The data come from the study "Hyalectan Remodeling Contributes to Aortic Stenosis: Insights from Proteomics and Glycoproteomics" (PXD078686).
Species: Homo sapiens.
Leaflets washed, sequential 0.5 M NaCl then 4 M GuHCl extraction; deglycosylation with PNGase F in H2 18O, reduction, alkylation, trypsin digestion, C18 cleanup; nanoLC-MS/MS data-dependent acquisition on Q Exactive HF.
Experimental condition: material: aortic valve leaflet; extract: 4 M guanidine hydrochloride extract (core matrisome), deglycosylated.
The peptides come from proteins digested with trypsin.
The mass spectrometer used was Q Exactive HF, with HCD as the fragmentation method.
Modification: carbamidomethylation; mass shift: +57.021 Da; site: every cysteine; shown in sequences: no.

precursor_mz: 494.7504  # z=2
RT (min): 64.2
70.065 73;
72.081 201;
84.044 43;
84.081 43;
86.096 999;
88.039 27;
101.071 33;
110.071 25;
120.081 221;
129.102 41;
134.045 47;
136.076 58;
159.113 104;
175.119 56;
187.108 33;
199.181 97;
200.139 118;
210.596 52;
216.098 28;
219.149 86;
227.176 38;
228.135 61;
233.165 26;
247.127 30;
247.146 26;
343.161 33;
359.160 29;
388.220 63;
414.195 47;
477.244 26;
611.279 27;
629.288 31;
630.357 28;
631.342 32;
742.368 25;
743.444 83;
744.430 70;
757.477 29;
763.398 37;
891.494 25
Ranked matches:
1. NIDASQLLD - 0.85
2. something unlisted - 0.15
Mods: none | Monoisotopic mass: 987.4873 Da | Error: -1.1 ppm | Intensity explained: 53% | Backbone bonds with an ion: 6 of 8 | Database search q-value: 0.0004 | Measured neutral mass: 987.486 Da | Termini: one end was not made by the enzyme | Order not shown by the fragments: N1-I2, S5-Q6
Assigned peaks: 84.044 (immonium Q-NH3), 86.096 (immonium L/I), 88.039 (immonium D), 101.071 (immonium Q), 134.045 (y1), 199.181 (int. LL-CO), 200.139 (a2), 216.098 (int. SQ), 227.176 (int. LL), 228.135 (b2), 247.127 (y2), 343.161 (b3), 414.195 (b4), 611.279 (b6-H2O), 629.288 (b6), 742.368 (b7)